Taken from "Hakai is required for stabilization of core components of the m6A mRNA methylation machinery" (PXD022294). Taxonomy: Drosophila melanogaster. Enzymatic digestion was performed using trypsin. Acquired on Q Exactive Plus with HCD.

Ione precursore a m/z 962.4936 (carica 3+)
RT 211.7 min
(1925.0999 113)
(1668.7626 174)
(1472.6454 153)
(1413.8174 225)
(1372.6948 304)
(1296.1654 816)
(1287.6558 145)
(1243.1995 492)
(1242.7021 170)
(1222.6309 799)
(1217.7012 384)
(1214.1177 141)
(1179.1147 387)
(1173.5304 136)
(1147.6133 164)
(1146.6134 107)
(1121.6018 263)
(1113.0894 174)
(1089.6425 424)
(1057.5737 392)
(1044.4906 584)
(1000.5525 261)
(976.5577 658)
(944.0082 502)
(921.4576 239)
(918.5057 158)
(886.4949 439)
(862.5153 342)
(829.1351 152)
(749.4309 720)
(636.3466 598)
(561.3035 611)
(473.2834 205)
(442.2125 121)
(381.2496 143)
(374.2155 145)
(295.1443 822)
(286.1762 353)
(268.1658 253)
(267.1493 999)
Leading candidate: FFFSDQNIDSRDPVQLNLLYVQAR, confident
Mods: none | Formula: C131H197N35O39 | Theoretical neutral mass: 2884.4508 Da | Mass error: +2.8 ppm | Backbone bonds with an ion: 17 of 23 | Measured neutral mass: 2884.459 Da | Residues whose order the peaks leave open: S10-D12, P13-V14, Q22-R24
Labelled peaks: 267.1493 (a2) | 295.1443 (b2) | 1296.1654 (y22^2+) | 1222.6309 (y21^2+) | 749.4309 (y6) | 976.5577 (y8) | 636.3466 (y5) | 944.0082 (y16^2+) | 886.4949 (y15^2+) | 1089.6425 (y9) | 1057.5737 (y18^2+) | 1179.1147 (y20^2+) | 1217.7012 (y10) | 862.5153 (y7) | 1121.6018 (y19^2+) | 1000.5525 (y17^2+) | 1413.8174 (y12) | 473.2834 (y4) | 1113.0894 (y19-NH3^2+) | 1668.7626 (b14) | 1472.6454 (b12) | 1287.6558 (y22-NH3^2+) | 374.2155 (y3) | 1214.1177 (y21-NH3^2+) | 442.2125 (b3)